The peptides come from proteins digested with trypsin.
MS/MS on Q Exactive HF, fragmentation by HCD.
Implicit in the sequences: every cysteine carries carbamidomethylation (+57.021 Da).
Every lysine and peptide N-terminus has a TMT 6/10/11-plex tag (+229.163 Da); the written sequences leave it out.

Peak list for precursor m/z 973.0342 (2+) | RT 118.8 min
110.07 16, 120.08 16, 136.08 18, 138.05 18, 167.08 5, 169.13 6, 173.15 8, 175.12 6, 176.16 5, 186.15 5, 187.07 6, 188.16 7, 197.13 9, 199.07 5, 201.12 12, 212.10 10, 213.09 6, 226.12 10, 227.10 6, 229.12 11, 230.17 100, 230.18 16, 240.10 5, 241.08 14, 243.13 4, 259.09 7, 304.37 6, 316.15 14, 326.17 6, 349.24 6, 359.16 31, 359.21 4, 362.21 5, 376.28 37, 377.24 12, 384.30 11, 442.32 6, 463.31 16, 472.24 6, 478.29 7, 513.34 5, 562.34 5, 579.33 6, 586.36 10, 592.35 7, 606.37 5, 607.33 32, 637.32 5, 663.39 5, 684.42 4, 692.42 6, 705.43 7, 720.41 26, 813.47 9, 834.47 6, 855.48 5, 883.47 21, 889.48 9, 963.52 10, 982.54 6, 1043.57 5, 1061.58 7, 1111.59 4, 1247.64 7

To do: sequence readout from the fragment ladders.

The neutral mass of the precursor (m/z 973.0342, 2+) is 1944.054 Da.

y series, read from the C-terminus, starting from water plus a proton (19.018):
y1 376.28: +357.26 = K(+229.16)
y2 463.31: +87.03 = S
y3 592.35: +129.04 = E
y4 705.43: +113.08 = L/I
y5 834.47: +129.04 = E
y6 963.52: +129.05 = E
The last y ion falls 981.54 short of MH+, which corresponds to unidentified residues

b ions: N-terminus first, starting mass one proton (1.007):
b1 377.24: +376.23 = F with the terminal +229.16
b2 478.29: +101.05 = T
b3 607.33: +129.04 = E
b4 720.41: +113.08 = L/I
b5 883.47: +163.06 = Y
b6 982.54: +99.07 = V
b7 1111.59: +129.05 = E

The peptide comes out as FTELYVEELESK, calculated mass 1944.050 Da. The ladders do not distinguish L from I.

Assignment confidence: 99%
Explained peaks: 120.08 is Imm-F; 136.08 is Imm-Y; 230.17 is tag ion; 349.24 is a1; 376.28 is y1; 377.24 is b1; 463.31 is y2; 478.29 is b2; 579.33 is a3; 592.35 is y3; 607.33 is b3; 692.42 is a4; 705.43 is y4; 720.41 is b4; 834.47 is y5; 855.48 is a5; 883.47 is b5; 963.52 is y6; 982.54 is b6; 1111.59 is b7